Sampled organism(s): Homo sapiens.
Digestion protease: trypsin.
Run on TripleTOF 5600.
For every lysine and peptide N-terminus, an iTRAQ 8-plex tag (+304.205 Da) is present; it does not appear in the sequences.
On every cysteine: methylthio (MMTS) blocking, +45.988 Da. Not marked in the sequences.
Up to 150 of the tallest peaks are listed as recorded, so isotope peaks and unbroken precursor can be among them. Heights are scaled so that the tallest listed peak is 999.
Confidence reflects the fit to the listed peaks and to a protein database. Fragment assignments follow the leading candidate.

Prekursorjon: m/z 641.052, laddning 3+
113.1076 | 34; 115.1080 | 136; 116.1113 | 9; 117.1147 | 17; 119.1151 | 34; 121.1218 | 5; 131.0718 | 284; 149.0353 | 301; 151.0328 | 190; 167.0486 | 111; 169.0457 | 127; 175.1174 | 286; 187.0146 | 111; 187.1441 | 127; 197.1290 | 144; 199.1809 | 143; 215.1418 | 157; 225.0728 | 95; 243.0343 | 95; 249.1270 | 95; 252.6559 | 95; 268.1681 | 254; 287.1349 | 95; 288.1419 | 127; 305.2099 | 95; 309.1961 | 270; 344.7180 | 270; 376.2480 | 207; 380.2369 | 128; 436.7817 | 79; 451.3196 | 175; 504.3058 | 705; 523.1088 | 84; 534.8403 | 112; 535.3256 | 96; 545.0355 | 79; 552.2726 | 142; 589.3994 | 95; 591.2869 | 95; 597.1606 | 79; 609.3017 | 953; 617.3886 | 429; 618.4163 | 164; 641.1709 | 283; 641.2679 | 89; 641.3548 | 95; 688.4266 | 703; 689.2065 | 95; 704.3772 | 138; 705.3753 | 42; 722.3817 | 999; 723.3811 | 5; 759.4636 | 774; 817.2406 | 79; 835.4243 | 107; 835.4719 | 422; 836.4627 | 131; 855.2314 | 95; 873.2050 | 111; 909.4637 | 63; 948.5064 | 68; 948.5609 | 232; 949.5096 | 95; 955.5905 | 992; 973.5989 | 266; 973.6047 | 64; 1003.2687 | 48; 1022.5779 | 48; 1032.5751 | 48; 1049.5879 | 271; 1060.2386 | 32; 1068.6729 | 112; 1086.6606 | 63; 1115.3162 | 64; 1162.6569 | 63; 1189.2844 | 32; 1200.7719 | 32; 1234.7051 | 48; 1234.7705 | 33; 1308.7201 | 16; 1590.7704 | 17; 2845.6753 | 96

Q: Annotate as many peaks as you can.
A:
113.1076 reporter
115.1080 reporter
116.1113 reporter
117.1147 reporter
119.1151 reporter
121.1218 reporter
175.1174 y1
287.1349 y2-NH3
305.2099 tag ion
376.2480 b1
504.3058 b2
552.2726 y4
589.3994 a3
591.2869 y5-H2O
609.3017 y5
617.3886 b3
688.4266 b4
704.3772 y6-H2O
705.3753 y6-H2O isotope
722.3817 y6
723.3811 y6 isotope
759.4636 b5
835.4719 y7
948.5609 y8
955.5905 b7-H2O
973.5989 b7
1032.5751 y9-NH3
1049.5879 y9
1068.6729 b8-H2O
1086.6606 b8
1162.6569 y10

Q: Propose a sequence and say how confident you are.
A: AQLAAITLIIGTFER
Confidence: 99%
Other possibilities: none

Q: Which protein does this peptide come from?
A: Vacuolar protein sorting-associated protein 35 (VPS35, Q96QK1), residues 623 to 637.